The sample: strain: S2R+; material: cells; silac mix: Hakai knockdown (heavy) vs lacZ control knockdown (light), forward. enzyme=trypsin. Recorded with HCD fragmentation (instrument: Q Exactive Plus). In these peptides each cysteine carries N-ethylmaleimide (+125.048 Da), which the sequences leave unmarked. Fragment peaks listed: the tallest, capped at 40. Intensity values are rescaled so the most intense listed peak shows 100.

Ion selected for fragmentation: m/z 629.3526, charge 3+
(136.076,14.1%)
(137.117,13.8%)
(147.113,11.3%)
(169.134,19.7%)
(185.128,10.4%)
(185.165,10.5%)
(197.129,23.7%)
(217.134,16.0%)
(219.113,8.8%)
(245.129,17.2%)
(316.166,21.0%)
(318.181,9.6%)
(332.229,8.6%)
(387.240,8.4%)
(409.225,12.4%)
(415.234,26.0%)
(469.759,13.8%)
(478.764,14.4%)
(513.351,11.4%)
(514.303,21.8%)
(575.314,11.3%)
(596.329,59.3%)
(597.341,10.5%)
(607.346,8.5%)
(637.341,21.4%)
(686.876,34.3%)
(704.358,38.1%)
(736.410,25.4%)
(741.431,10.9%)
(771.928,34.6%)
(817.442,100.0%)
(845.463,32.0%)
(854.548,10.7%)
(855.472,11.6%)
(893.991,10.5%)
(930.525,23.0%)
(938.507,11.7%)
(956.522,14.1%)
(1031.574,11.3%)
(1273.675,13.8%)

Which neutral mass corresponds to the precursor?
Neutral mass = 3 × (m/z − 1.00728) = 1885.036 Da.

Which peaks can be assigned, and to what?
  147.113 y1
  169.134 a2
  197.129 b2
  217.134 internal PF-CO
  219.113 internal FA
  245.129 internal PF
  316.166 internal PFA
  318.181 internal FAV
  332.229 y3
  387.240 a4
  409.225 y7++
  415.234 b4
  514.303 b5
  575.314 y5
  596.329 y17+++
  637.341 y12++
  686.876 y13++
  704.358 y6
  736.410 y14++
  741.431 b8
  771.928 y15++
  817.442 y7
  845.463 y16++
  855.472 b9
  893.991 y17++
  930.525 y8
  938.507 b10-H2O
  956.522 b10
  1031.574 y9
  1273.675 y12

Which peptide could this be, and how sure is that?
VPFAVVGANTIIEQDGKK
How sure: 99%